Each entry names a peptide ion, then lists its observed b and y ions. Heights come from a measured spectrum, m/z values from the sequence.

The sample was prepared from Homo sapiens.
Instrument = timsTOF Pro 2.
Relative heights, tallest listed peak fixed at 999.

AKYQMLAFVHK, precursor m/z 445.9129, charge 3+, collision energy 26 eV
246.1343 366 b(4)++
284.1717 999 y(2)+
301.1765 281 y(5)++
363.2027 464 b(3)+
383.2401 802 y(3)+
491.2613 943 b(4)+
530.3085 718 y(4)+
601.3456 422 y(5)+
622.3018 999 b(5)+
714.4297 422 y(6)+

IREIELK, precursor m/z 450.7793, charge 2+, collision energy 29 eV
260.1969 205 y(2)+
270.1924 197 b(2)+
399.2350 167 b(3)+
512.3191 561 b(4)+
631.3661 113 y(5)+
641.3617 999 b(5)+
754.4457 70 b(6)+
787.4672 165 y(6)+

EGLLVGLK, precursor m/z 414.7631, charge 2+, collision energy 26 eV
187.0713 999 b(2)+
260.1969 662 y(2)+
300.1554 977 b(3)+
413.2395 109 b(4)+
416.2867 825 y(4)+
512.3079 630 b(5)+